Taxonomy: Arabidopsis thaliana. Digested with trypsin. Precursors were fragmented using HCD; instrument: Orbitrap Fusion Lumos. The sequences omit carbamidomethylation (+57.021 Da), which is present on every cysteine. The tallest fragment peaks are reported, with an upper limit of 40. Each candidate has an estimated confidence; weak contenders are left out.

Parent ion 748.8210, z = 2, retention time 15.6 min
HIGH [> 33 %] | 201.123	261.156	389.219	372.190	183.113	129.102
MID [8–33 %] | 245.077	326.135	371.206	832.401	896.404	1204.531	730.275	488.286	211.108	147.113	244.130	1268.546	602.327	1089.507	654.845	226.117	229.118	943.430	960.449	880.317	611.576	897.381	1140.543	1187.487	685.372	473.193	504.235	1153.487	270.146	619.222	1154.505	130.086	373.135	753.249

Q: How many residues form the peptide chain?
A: 12 amino acid residues.

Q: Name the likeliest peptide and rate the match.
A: EVDEQM(ox)M(ox)NVQNK
Conf.: very strong

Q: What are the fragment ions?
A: 147.113 y1, 261.156 y2, 389.219 y3, 488.286 y4, 602.327 y5, 896.404 y7, 1153.487 y9, 1268.546 y10, 229.118 b2, 473.193 b4, 129.102 y1-H2O, 130.086 y1-NH3, 244.130 y2-NH3, 371.206 y3-H2O, 372.190 y3-NH3, 832.401 y7-CH4SO, 1089.507 y9-CH4SO, 1204.531 y10-CH4SO, 211.108 b2-H2O, 326.135 b3-H2O, 730.275 b6-H2O, 201.123 a2, 245.077 int DE, 373.135 int DEQ

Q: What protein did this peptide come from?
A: Tubulin beta-9 chain (TUBB9, P29517), residues 325 to 336; the same sequence is also encoded elsewhere (other genes: 1).

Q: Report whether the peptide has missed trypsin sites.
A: None were missed.